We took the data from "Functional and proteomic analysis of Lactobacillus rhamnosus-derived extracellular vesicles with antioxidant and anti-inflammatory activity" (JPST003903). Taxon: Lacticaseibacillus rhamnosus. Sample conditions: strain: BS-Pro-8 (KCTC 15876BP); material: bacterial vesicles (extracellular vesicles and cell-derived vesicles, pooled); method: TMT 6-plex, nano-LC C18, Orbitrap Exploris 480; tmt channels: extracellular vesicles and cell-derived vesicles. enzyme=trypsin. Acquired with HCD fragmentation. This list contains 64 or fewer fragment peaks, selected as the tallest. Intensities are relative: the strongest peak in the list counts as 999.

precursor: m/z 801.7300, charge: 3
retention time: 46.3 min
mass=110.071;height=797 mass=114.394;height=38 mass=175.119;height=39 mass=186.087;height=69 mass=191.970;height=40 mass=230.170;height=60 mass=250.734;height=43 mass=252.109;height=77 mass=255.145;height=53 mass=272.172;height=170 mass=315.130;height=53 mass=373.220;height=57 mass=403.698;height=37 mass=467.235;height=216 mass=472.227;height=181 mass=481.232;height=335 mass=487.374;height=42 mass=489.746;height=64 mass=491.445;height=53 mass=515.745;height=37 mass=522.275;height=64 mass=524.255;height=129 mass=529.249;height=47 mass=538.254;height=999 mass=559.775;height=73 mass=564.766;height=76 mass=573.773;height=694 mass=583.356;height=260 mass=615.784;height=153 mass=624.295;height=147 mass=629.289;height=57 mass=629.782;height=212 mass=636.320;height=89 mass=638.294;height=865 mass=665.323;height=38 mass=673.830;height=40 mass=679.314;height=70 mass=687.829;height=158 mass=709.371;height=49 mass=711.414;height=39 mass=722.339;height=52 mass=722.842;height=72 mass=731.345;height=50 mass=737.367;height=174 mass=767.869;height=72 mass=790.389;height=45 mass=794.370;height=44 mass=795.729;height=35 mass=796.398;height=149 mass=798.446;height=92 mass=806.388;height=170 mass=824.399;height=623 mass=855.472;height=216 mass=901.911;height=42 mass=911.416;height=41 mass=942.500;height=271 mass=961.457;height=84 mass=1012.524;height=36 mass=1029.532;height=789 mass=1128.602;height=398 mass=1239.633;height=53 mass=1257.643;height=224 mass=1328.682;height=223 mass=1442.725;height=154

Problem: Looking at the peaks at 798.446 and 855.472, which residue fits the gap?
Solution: A difference of 57.026 is observed; it matches glycine (G), residue mass 57.021.

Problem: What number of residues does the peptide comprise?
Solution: A total of 20 residues.

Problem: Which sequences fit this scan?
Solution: (+229.16)-YENTSHNAEVSSGSQPLTPR [99%]

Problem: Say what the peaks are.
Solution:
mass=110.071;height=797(imm H) mass=114.394;height=38(?) mass=175.119;height=39(y1) mass=186.087;height=69(int NA) mass=191.970;height=40(?) mass=230.170;height=60(tag ion) mass=250.734;height=43(?) mass=252.109;height=77(int HN) mass=255.145;height=53(y2-NH3) mass=272.172;height=170(y2) mass=315.130;height=53(int NAE) mass=373.220;height=57(y3) mass=403.698;height=37(?) mass=467.235;height=216(?) mass=472.227;height=181(b6-H2O 2+) mass=481.232;height=335(b6 2+) mass=487.374;height=42(?) mass=489.746;height=64(?) mass=491.445;height=53(?) mass=515.745;height=37(?) mass=522.275;height=64(b2) mass=524.255;height=129(?) mass=529.249;height=47(b7-H2O 2+) mass=538.254;height=999(b7 2+) mass=559.775;height=73(?) mass=564.766;height=76(b8-H2O 2+) mass=573.773;height=694(b8 2+) mass=583.356;height=260(y5) mass=615.784;height=153(?) mass=624.295;height=147(?) mass=629.289;height=57(b9-H2O 2+) mass=629.782;height=212(b9-NH3 2+) mass=636.320;height=89(b3) mass=638.294;height=865(b9 2+) mass=665.323;height=38(?) mass=673.830;height=40(?) mass=679.314;height=70(b10-NH3 2+) mass=687.829;height=158(b10 2+) mass=709.371;height=49(a4) mass=711.414;height=39(y6) mass=722.339;height=52(b11-H2O 2+) mass=722.842;height=72(b11-H2O 2+ 13C) mass=731.345;height=50(b11 2+) mass=737.367;height=174(b4) mass=767.869;height=72(?) mass=790.389;height=45(y15 2+) mass=794.370;height=44(b13-H2O 2+) mass=795.729;height=35(prec-H2O 3+) mass=796.398;height=149(?) mass=798.446;height=92(y7) mass=806.388;height=170(b5-H2O) mass=824.399;height=623(b5) mass=855.472;height=216(y8) mass=901.911;height=42(b15-H2O 2+) mass=911.416;height=41(?) mass=942.500;height=271(y9) mass=961.457;height=84(b6) mass=1012.524;height=36(?) mass=1029.532;height=789(y10) mass=1128.602;height=398(y11) mass=1239.633;height=53(y12-H2O) mass=1257.643;height=224(y12) mass=1328.682;height=223(y13) mass=1442.725;height=154(y14)

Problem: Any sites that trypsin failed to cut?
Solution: Count: 0.

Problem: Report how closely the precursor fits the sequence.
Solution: The calculated value is m/z 801.7294, and the resulting error is +0.7 ppm.